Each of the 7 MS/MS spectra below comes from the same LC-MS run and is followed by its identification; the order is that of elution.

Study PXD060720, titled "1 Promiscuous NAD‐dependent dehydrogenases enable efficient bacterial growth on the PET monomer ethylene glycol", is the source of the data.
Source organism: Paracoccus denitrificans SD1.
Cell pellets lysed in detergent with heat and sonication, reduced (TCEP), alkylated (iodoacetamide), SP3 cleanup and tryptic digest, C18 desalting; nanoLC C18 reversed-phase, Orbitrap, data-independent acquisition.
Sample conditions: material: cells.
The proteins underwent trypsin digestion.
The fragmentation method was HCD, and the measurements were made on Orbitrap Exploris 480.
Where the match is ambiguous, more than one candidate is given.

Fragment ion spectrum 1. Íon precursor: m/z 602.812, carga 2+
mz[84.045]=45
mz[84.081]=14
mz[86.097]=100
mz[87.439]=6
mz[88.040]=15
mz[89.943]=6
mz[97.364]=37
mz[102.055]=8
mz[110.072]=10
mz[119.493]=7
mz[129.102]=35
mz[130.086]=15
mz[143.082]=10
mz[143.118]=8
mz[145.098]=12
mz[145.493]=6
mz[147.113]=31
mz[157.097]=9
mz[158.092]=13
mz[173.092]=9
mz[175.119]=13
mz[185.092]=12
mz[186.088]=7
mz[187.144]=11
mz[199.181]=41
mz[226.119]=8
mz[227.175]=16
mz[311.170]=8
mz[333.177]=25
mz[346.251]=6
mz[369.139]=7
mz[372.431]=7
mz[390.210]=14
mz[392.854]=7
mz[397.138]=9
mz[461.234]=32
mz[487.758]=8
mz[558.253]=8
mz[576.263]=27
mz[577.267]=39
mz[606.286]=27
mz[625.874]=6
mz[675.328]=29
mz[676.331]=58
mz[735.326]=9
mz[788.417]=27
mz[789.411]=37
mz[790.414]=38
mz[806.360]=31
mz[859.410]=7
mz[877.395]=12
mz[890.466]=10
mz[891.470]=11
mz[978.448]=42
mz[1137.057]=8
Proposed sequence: ILTAAETDSAGR
Est. probability: 0.99
Lower-ranked matches: none in contention
Matched intensity: 37%
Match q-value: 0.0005
From protein: Glycine--tRNA ligase alpha subunit (glyQ, A1AZF6)
Annotation:
mz[84.045]=45 [imm(E-H2O)]
mz[84.081]=14 [?]
mz[86.097]=100 [imm(L/I)]
mz[87.439]=6 [?]
mz[88.040]=15 [imm(D)]
mz[89.943]=6 [?]
mz[97.364]=37 [?]
mz[102.055]=8 [imm(E)]
mz[110.072]=10 [?]
mz[119.493]=7 [?]
mz[129.102]=35 [?]
mz[130.086]=15 [?]
mz[143.082]=10 [?]
mz[143.118]=8 [?]
mz[145.098]=12 [?]
mz[145.493]=6 [?]
mz[147.113]=31 [?]
mz[157.097]=9 [?]
mz[158.092]=13 [y1-NH3]
mz[173.092]=9 [?]
mz[175.119]=13 [y1]
mz[185.092]=12 [?]
mz[186.088]=7 [?]
mz[187.144]=11 [?]
mz[199.181]=41 [a2]
mz[226.119]=8 [?]
mz[227.175]=16 [b2]
mz[311.170]=8 [?]
mz[333.177]=25 [?]
mz[346.251]=6 [?]
mz[369.139]=7 [?]
mz[372.431]=7 [?]
mz[390.210]=14 [y4]
mz[392.854]=7 [?]
mz[397.138]=9 [?]
mz[461.234]=32 [?]
mz[487.758]=8 [?]
mz[558.253]=8 [?]
mz[576.263]=27 [?]
mz[577.267]=39 [?]
mz[606.286]=27 [y6]
mz[625.874]=6 [?]
mz[675.328]=29 [?]
mz[676.331]=58 [?]
mz[735.326]=9 [y7]
mz[788.417]=27 [?]
mz[789.411]=37 [?]
mz[790.414]=38 [?]
mz[806.360]=31 [y8]
mz[859.410]=7 [?]
mz[877.395]=12 [y9]
mz[890.466]=10 [?]
mz[891.470]=11 [?]
mz[978.448]=42 [y10]
mz[1137.057]=8 [?]

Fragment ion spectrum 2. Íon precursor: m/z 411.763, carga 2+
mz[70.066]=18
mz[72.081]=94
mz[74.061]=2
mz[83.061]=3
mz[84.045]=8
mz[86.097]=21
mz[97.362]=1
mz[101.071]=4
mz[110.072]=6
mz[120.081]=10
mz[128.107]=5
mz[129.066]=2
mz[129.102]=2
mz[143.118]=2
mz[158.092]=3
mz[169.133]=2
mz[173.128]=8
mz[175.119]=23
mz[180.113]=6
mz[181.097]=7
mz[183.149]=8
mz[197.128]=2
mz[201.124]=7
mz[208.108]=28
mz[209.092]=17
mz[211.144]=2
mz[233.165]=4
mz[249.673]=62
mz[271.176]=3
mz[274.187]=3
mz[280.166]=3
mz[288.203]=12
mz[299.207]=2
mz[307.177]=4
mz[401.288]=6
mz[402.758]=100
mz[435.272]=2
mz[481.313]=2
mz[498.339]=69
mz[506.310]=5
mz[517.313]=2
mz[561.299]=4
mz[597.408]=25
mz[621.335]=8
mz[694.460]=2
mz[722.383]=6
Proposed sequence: QPVPIIR
Est. probability: 0.99
Lower-ranked matches: none in contention
Matched intensity: 84%
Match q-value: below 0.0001
From protein: Fumarate hydratase class II (fumC, A1B3A9)
Annotation:
mz[70.066]=18 [imm(P)]
mz[72.081]=94 [imm(V)]
mz[74.061]=2 [?]
mz[83.061]=3 [?]
mz[84.045]=8 [imm(Q-NH3)]
mz[86.097]=21 [imm(L/I)]
mz[97.362]=1 [?]
mz[101.071]=4 [a1]
mz[110.072]=6 [?]
mz[120.081]=10 [?]
mz[128.107]=5 [?]
mz[129.066]=2 [?]
mz[129.102]=2 [?]
mz[143.118]=2 [?]
mz[158.092]=3 [y1-NH3]
mz[169.133]=2 [internal-PV-CO]
mz[173.128]=8 [?]
mz[175.119]=23 [y1]
mz[180.113]=6 [?]
mz[181.097]=7 [?]
mz[183.149]=8 [internal-PI-CO]
mz[197.128]=2 [internal-PV]
mz[201.124]=7 [?]
mz[208.108]=28 [b2-H2O]
mz[209.092]=17 [b2-NH3]
mz[211.144]=2 [internal-PI]
mz[233.165]=4 [?]
mz[249.673]=62 [y4(2+)]
mz[271.176]=3 [y2-NH3]
mz[274.187]=3 [?]
mz[280.166]=3 [?]
mz[288.203]=12 [y2]
mz[299.207]=2 [y5(2+)]
mz[307.177]=4 [b3-H2O]
mz[401.288]=6 [y3]
mz[402.758]=100 [precursor-H2O(2+)]
mz[435.272]=2 [?]
mz[481.313]=2 [y4-NH3]
mz[498.339]=69 [y4]
mz[506.310]=5 [?]
mz[517.313]=2 [b5-H2O]
mz[561.299]=4 [?]
mz[597.408]=25 [y5]
mz[621.335]=8 [?]
mz[694.460]=2 [y6]
mz[722.383]=6 [?]
Probable co-eluting peptide: VTDAFLR (2+, m/z 411.23): b2 at 201.12 | y3 at 435.27 | y4 at 506.31 | y5 at 621.34 | y6 at 722.38

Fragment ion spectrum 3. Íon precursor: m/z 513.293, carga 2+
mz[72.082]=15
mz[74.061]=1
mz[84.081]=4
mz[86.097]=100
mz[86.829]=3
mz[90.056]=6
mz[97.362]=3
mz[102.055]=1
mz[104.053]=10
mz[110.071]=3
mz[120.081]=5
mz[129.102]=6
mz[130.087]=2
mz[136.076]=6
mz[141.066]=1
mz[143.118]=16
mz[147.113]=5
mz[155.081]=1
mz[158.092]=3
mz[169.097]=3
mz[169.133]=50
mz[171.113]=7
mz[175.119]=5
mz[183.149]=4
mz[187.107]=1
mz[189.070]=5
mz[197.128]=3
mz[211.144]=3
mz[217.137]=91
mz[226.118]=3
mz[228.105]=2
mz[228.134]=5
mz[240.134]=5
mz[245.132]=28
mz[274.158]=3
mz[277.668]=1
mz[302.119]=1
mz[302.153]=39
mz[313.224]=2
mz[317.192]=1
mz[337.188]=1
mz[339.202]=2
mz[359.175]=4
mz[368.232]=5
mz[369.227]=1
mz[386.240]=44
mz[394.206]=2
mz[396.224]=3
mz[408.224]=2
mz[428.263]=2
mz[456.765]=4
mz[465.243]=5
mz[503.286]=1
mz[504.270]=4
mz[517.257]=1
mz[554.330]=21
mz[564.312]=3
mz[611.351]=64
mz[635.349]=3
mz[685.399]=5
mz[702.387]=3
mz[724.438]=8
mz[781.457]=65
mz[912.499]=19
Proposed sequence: IMGIGPAPAAK
Est. probability: 0.99
Lower-ranked matches: none in contention
Matched intensity: 78%
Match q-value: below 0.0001
From protein: Beta-ketoadipyl-CoA thiolase (Pden_4811, A1BBH8)
Annotation:
mz[72.082]=15 [?]
mz[74.061]=1 [?]
mz[84.081]=4 [imm(K-NH3)]
mz[86.097]=100 [imm(L/I)]
mz[86.829]=3 [?]
mz[90.056]=6 [?]
mz[97.362]=3 [?]
mz[102.055]=1 [?]
mz[104.053]=10 [imm(M)]
mz[110.071]=3 [?]
mz[120.081]=5 [?]
mz[129.102]=6 [y1-H2O]
mz[130.087]=2 [y1-NH3]
mz[136.076]=6 [?]
mz[141.066]=1 [?]
mz[143.118]=16 [internal-GI-CO]
mz[147.113]=5 [y1]
mz[155.081]=1 [internal-GP]
mz[158.092]=3 [?]
mz[169.097]=3 [internal-PA]
mz[169.133]=50 [?]
mz[171.113]=7 [internal-GI]
mz[175.119]=5 [?]
mz[183.149]=4 [?]
mz[187.107]=1 [?]
mz[189.070]=5 [internal-MG]
mz[197.128]=3 [?]
mz[211.144]=3 [?]
mz[217.137]=91 [a2]
mz[226.118]=3 [internal-GPA]
mz[228.105]=2 [?]
mz[228.134]=5 [internal-GIG]
mz[240.134]=5 [internal-APA]
mz[245.132]=28 [b2]
mz[274.158]=3 [a3]
mz[277.668]=1 [y6(2+)]
mz[302.119]=1 [?]
mz[302.153]=39 [b3]
mz[313.224]=2 [?]
mz[317.192]=1 [?]
mz[337.188]=1 [internal-PAPA]
mz[339.202]=2 [internal-IGPA]
mz[359.175]=4 [internal-MGIG]
mz[368.232]=5 [y4-H2O]
mz[369.227]=1 [?]
mz[386.240]=44 [y4]
mz[394.206]=2 [?]
mz[396.224]=3 [?]
mz[408.224]=2 [internal-PAPAA]
mz[428.263]=2 [?]
mz[456.765]=4 [?]
mz[465.243]=5 [?]
mz[503.286]=1 [?]
mz[504.270]=4 [?]
mz[517.257]=1 [?]
mz[554.330]=21 [y6]
mz[564.312]=3 [?]
mz[611.351]=64 [y7]
mz[635.349]=3 [?]
mz[685.399]=5 [?]
mz[702.387]=3 [?]
mz[724.438]=8 [y8]
mz[781.457]=65 [y9]
mz[912.499]=19 [y10]

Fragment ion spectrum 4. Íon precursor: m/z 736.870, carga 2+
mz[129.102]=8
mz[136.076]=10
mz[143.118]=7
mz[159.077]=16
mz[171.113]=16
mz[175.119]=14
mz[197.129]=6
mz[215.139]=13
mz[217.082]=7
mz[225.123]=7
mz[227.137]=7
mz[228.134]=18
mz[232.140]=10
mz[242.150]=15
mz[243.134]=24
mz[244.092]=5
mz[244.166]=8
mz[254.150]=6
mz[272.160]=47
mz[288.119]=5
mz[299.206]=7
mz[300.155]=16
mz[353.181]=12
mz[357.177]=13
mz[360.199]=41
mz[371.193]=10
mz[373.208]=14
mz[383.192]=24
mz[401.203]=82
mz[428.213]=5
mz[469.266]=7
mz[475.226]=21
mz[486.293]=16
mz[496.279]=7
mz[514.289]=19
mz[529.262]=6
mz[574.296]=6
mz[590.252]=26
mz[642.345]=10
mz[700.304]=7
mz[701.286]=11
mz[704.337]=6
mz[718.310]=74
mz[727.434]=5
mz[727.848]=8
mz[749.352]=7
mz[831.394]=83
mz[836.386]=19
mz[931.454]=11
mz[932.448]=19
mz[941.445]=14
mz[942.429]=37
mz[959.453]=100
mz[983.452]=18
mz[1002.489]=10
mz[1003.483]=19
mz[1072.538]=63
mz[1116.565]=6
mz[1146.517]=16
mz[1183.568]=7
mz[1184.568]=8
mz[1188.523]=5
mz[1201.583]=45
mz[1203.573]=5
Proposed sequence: TGIEIQIQDDQGR
Est. probability: 0.99
Lower-ranked matches: none in contention
Matched intensity: 75%
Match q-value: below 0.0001
From protein: AMP-dependent synthetase and ligase (Pden_4820, A1BBI7)
Annotation:
mz[129.102]=8 [?]
mz[136.076]=10 [?]
mz[143.118]=7 [?]
mz[159.077]=16 [b2]
mz[171.113]=16 [?]
mz[175.119]=14 [y1]
mz[197.129]=6 [?]
mz[215.139]=13 [internal-IE-CO]
mz[217.082]=7 [?]
mz[225.123]=7 [internal-IE-H2O]
mz[227.137]=7 [?]
mz[228.134]=18 [?]
mz[232.140]=10 [y2]
mz[242.150]=15 [?]
mz[243.134]=24 [internal-IE]
mz[244.092]=5 [internal-QD]
mz[244.166]=8 [a3]
mz[254.150]=6 [b3-H2O]
mz[272.160]=47 [b3]
mz[288.119]=5 [?]
mz[299.206]=7 [?]
mz[300.155]=16 [internal-GIE]
mz[353.181]=12 [internal-EIQ-H2O]
mz[357.177]=13 [?]
mz[360.199]=41 [y3]
mz[371.193]=10 [internal-EIQ]
mz[373.208]=14 [a4]
mz[383.192]=24 [b4-H2O]
mz[401.203]=82 [b4]
mz[428.213]=5 [?]
mz[469.266]=7 [?]
mz[475.226]=21 [y4]
mz[486.293]=16 [a5]
mz[496.279]=7 [b5-H2O]
mz[514.289]=19 [b5]
mz[529.262]=6 [?]
mz[574.296]=6 [?]
mz[590.252]=26 [y5]
mz[642.345]=10 [b6]
mz[700.304]=7 [y6-H2O]
mz[701.286]=11 [y6-NH3]
mz[704.337]=6 [?]
mz[718.310]=74 [y6]
mz[727.434]=5 [?]
mz[727.848]=8 [?]
mz[749.352]=7 [?]
mz[831.394]=83 [y7]
mz[836.386]=19 [?]
mz[931.454]=11 [?]
mz[932.448]=19 [?]
mz[941.445]=14 [y8-H2O]
mz[942.429]=37 [y8-NH3]
mz[959.453]=100 [y8]
mz[983.452]=18 [?]
mz[1002.489]=10 [?]
mz[1003.483]=19 [?]
mz[1072.538]=63 [y9]
mz[1116.565]=6 [?]
mz[1146.517]=16 [?]
mz[1183.568]=7 [y10-H2O]
mz[1184.568]=8 [y10-H2O 13C]
mz[1188.523]=5 [?]
mz[1201.583]=45 [y10]
mz[1203.573]=5 [?]
Probable co-eluting peptide: LGADLAVEEGAEAAR (2+, m/z 736.37): b2 at 171.11 | b3 at 242.15 | b4 at 357.18 | y6 at 574.30 | y9 at 931.45 | y10 at 1002.49

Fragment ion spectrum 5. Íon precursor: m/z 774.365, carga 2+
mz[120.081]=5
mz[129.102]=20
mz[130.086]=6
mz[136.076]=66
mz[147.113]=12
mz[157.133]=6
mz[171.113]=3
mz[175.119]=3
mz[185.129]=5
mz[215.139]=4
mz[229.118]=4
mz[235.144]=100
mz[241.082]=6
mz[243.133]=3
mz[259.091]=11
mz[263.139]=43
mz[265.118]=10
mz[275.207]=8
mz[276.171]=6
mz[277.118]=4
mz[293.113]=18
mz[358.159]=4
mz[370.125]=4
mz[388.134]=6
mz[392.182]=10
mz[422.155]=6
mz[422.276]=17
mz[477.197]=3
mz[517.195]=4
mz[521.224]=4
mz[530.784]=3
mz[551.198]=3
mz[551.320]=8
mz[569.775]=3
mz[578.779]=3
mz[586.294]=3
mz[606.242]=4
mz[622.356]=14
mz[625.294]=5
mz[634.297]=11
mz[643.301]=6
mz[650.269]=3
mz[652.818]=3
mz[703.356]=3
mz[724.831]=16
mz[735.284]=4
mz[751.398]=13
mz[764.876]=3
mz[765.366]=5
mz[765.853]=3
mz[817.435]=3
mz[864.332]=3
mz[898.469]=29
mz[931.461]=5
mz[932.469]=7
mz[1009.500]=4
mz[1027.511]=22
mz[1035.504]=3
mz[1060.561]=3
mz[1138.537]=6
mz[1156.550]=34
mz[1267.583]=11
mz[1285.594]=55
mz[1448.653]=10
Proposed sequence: VYEEEFEAEFKK
Est. probability: 0.99
Lower-ranked matches: none in contention
Matched intensity: 88%
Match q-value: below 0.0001
From protein: Isocitrate dehydrogenase [NADP] (Pden_2961, A1B6A1)
Annotation:
mz[120.081]=5 [imm(F)]
mz[129.102]=20 [y1-H2O]
mz[130.086]=6 [y1-NH3]
mz[136.076]=66 [imm(Y)]
mz[147.113]=12 [y1]
mz[157.133]=6 [?]
mz[171.113]=3 [?]
mz[175.119]=3 [?]
mz[185.129]=5 [?]
mz[215.139]=4 [?]
mz[229.118]=4 [?]
mz[235.144]=100 [a2]
mz[241.082]=6 [internal-EE-H2O]
mz[243.133]=3 [?]
mz[259.091]=11 [internal-EE]
mz[263.139]=43 [b2]
mz[265.118]=10 [internal-YE-CO]
mz[275.207]=8 [y2]
mz[276.171]=6 [internal-FK]
mz[277.118]=4 [internal-EF]
mz[293.113]=18 [internal-YE]
mz[358.159]=4 [?]
mz[370.125]=4 [internal-EEE-H2O]
mz[388.134]=6 [internal-EEE]
mz[392.182]=10 [b3]
mz[422.155]=6 [internal-YEE]
mz[422.276]=17 [y3]
mz[477.197]=3 [internal-EFEA]
mz[517.195]=4 [?]
mz[521.224]=4 [b4]
mz[530.784]=3 [?]
mz[551.198]=3 [internal-YEEE]
mz[551.320]=8 [y4]
mz[569.775]=3 [y9-H2O(2+)]
mz[578.779]=3 [y9(2+)]
mz[586.294]=3 [?]
mz[606.242]=4 [?]
mz[622.356]=14 [y5]
mz[625.294]=5 [?]
mz[634.297]=11 [y10-H2O(2+)]
mz[643.301]=6 [y10(2+)]
mz[650.269]=3 [b5]
mz[652.818]=3 [?]
mz[703.356]=3 [?]
mz[724.831]=16 [y11(2+)]
mz[735.284]=4 [?]
mz[751.398]=13 [y6]
mz[764.876]=3 [?]
mz[765.366]=5 [precursor-H2O(2+)]
mz[765.853]=3 [precursor-NH3(2+)]
mz[817.435]=3 [?]
mz[864.332]=3 [?]
mz[898.469]=29 [y7]
mz[931.461]=5 [?]
mz[932.469]=7 [?]
mz[1009.500]=4 [y8-H2O]
mz[1027.511]=22 [y8]
mz[1035.504]=3 [?]
mz[1060.561]=3 [?]
mz[1138.537]=6 [y9-H2O]
mz[1156.550]=34 [y9]
mz[1267.583]=11 [y10-H2O]
mz[1285.594]=55 [y10]
mz[1448.653]=10 [y11]

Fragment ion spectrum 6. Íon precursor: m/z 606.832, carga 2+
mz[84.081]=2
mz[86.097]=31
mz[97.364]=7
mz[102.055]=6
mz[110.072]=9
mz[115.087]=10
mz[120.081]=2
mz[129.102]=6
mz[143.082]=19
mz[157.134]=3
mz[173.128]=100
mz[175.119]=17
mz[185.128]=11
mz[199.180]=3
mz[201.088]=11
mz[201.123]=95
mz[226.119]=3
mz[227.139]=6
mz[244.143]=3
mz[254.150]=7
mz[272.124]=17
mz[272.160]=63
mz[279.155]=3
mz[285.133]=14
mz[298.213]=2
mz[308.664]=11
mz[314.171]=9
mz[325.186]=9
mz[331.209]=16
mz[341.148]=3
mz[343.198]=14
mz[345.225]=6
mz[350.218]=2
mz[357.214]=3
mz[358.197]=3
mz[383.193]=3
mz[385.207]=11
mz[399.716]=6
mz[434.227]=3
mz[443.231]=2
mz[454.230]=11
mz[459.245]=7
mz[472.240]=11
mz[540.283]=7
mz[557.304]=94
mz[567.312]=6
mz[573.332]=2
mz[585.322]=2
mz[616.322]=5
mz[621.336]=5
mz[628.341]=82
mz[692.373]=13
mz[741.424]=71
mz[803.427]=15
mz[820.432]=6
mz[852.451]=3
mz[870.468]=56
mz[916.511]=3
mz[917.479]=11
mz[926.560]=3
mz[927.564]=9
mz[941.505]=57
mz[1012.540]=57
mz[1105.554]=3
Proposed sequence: SLAAELAPEGVR
Est. probability: 0.99
Lower-ranked matches: none in contention
Matched intensity: 83%
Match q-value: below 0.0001
From protein: Short-chain dehydrogenase/reductase SDR (Pden_1255, A1B1G6)
Annotation:
mz[84.081]=2 [?]
mz[86.097]=31 [imm(L/I)]
mz[97.364]=7 [?]
mz[102.055]=6 [imm(E)]
mz[110.072]=9 [?]
mz[115.087]=10 [internal-AA-CO]
mz[120.081]=2 [?]
mz[129.102]=6 [?]
mz[143.082]=19 [internal-AA]
mz[157.134]=3 [internal-LA-CO]
mz[173.128]=100 [a2]
mz[175.119]=17 [y1]
mz[185.128]=11 [internal-LA]
mz[199.180]=3 [?]
mz[201.088]=11 [internal-AE]
mz[201.123]=95 [b2]
mz[226.119]=3 [?]
mz[227.139]=6 [?]
mz[244.143]=3 [?]
mz[254.150]=7 [b3-H2O]
mz[272.124]=17 [internal-AAE]
mz[272.160]=63 [b3]
mz[279.155]=3 [?]
mz[285.133]=14 [?]
mz[298.213]=2 [?]
mz[308.664]=11 [?]
mz[314.171]=9 [internal-AEL]
mz[325.186]=9 [b4-H2O]
mz[331.209]=16 [y3]
mz[341.148]=3 [?]
mz[343.198]=14 [b4]
mz[345.225]=6 [?]
mz[350.218]=2 [?]
mz[357.214]=3 [?]
mz[358.197]=3 [?]
mz[383.193]=3 [internal-PEGV]
mz[385.207]=11 [internal-LAAE]
mz[399.716]=6 [?]
mz[434.227]=3 [?]
mz[443.231]=2 [?]
mz[454.230]=11 [b5-H2O]
mz[459.245]=7 [?]
mz[472.240]=11 [b5]
mz[540.283]=7 [?]
mz[557.304]=94 [y5]
mz[567.312]=6 [b6-H2O]
mz[573.332]=2 [?]
mz[585.322]=2 [b6]
mz[616.322]=5 [?]
mz[621.336]=5 [?]
mz[628.341]=82 [y6]
mz[692.373]=13 [?]
mz[741.424]=71 [y7]
mz[803.427]=15 [?]
mz[820.432]=6 [?]
mz[852.451]=3 [y8-H2O]
mz[870.468]=56 [y8]
mz[916.511]=3 [?]
mz[917.479]=11 [?]
mz[926.560]=3 [?]
mz[927.564]=9 [?]
mz[941.505]=57 [y9]
mz[1012.540]=57 [y10]
mz[1105.554]=3 [?]
Probable co-eluting peptide: HLVHEVTSPQAFEGLR (3+, m/z 607.32): y3 at 345.23 | b3 at 350.22 | b5 at 616.32 | y5 at 621.34 | y6 at 692.37 | y7 at 820.43 | y8 at 917.48

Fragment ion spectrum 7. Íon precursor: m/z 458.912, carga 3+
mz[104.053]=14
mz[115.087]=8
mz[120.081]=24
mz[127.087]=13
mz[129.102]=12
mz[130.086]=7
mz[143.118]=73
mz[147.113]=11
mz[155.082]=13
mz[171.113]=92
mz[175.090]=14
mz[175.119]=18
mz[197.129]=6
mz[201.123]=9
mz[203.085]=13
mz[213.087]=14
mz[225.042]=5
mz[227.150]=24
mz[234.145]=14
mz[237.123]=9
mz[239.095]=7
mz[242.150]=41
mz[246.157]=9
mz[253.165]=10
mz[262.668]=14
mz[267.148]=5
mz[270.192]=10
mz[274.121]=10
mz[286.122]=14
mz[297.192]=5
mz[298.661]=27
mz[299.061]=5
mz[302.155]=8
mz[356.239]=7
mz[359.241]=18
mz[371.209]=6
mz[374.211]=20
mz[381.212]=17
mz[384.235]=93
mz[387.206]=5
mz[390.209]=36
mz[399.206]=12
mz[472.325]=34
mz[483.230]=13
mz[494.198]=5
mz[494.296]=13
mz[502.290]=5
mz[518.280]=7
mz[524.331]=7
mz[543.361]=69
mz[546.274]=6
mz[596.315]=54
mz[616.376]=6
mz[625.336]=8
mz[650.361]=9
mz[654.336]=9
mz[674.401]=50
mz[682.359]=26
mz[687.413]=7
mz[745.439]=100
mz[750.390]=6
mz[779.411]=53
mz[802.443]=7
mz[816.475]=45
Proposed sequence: LRNPDPGMLFSK
Est. probability: 0.99
Lower-ranked matches: none in contention
Matched intensity: 39%
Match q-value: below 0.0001
From protein: GTPase HflX (hflX, A1B9J3)
Annotation:
mz[104.053]=14 [imm(M)]
mz[115.087]=8 [?]
mz[120.081]=24 [imm(F)]
mz[127.087]=13 [b2-NH3(2+)]
mz[129.102]=12 [y1-H2O]
mz[130.086]=7 [y1-NH3]
mz[143.118]=73 [?]
mz[147.113]=11 [y1]
mz[155.082]=13 [?]
mz[171.113]=92 [?]
mz[175.090]=14 [?]
mz[175.119]=18 [?]
mz[197.129]=6 [?]
mz[201.123]=9 [?]
mz[203.085]=13 [?]
mz[213.087]=14 [?]
mz[225.042]=5 [?]
mz[227.150]=24 [?]
mz[234.145]=14 [y2]
mz[237.123]=9 [?]
mz[239.095]=7 [?]
mz[242.150]=41 [?]
mz[246.157]=9 [?]
mz[253.165]=10 [b2-NH3]
mz[262.668]=14 [?]
mz[267.148]=5 [?]
mz[270.192]=10 [b2]
mz[274.121]=10 [?]
mz[286.122]=14 [internal-PGM]
mz[297.192]=5 [?]
mz[298.661]=27 [b5(2+)]
mz[299.061]=5 [?]
mz[302.155]=8 [internal-GML]
mz[356.239]=7 [a3]
mz[359.241]=18 [?]
mz[371.209]=6 [?]
mz[374.211]=20 [?]
mz[381.212]=17 [y3]
mz[384.235]=93 [b3]
mz[387.206]=5 [?]
mz[390.209]=36 [y7(2+)]
mz[399.206]=12 [internal-PGML]
mz[472.325]=34 [?]
mz[483.230]=13 [internal-RNPD]
mz[494.198]=5 [?]
mz[494.296]=13 [y4]
mz[502.290]=5 [?]
mz[518.280]=7 [?]
mz[524.331]=7 [?]
mz[543.361]=69 [?]
mz[546.274]=6 [internal-PGMLF]
mz[596.315]=54 [b5]
mz[616.376]=6 [?]
mz[625.336]=8 [y5]
mz[650.361]=9 [?]
mz[654.336]=9 [?]
mz[674.401]=50 [?]
mz[682.359]=26 [y6]
mz[687.413]=7 [?]
mz[745.439]=100 [?]
mz[750.390]=6 [b7]
mz[779.411]=53 [y7]
mz[802.443]=7 [?]
mz[816.475]=45 [?]
Probable co-eluting peptide: VAAMALIAR (2+, m/z 458.28): b2 at 171.11 | y1 at 175.12 | b3 at 242.15 | y2 at 246.16 | y3 at 359.24 | y4 at 472.33 | y5 at 543.36 | y6 at 674.40 | y7 at 745.44 | y8 at 816.48